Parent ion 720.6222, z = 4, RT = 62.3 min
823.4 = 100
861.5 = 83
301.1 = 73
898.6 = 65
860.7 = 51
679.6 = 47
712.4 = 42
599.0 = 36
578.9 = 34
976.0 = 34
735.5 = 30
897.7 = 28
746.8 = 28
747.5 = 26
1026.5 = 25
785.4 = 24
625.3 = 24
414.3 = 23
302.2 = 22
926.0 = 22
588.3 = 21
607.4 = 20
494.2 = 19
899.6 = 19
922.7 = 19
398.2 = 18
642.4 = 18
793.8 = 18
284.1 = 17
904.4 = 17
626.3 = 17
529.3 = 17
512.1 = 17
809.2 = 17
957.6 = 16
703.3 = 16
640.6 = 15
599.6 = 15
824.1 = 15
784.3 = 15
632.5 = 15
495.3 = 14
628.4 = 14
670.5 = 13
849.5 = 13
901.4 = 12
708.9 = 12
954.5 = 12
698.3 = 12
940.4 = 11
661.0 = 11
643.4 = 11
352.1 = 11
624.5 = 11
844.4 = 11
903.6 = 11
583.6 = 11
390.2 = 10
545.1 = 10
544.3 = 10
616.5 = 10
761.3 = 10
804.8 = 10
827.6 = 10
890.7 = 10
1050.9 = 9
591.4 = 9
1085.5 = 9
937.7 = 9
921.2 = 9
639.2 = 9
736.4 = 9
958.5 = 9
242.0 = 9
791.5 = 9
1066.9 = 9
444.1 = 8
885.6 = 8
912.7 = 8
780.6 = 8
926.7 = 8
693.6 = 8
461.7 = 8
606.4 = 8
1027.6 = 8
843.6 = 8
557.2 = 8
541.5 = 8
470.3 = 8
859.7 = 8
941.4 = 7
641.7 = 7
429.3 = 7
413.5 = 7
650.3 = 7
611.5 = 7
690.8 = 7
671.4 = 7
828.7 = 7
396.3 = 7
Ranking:
- NGEIDLSDLKPLDLTVPYHQPC(+57.02)QVK, probability 0.99
Modifications: carbamidomethylation on C22; Formula: C127H203N33O41S; Mass error: +2.2 ppm; Explained intensity: 25%; Bonds covered: 10 of 24; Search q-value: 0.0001; Order taken from the database: N1-E3, S7-D8, L12-D13, L14-V16, P17-K25
Labelled peaks: y9^2 578.9 | y12^2 +LTV 735.5 | y14^2 +LD 849.5 | y15^3 +P 599.0 | y17^3 +LK 679.6 | y22^3 860.7 | b3 +NGE 301.1 | b4 +I 414.3 | b5 +D 529.3 | b6 +L 642.4 | b8 +SD 844.4 | b9 +L 957.6 | b10 +K 1085.5 | b3-NH3 284.1 | b6-NH3 625.3 | b9 M+1 958.5

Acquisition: Sample from Cutibacterium granulosum DSM 20700. For digestion, trypsin was used. Peptides were fragmented with CID and the spectra were recorded on Orbitrap Fusion Lumos. Fragment tolerance: 0.5 m/z.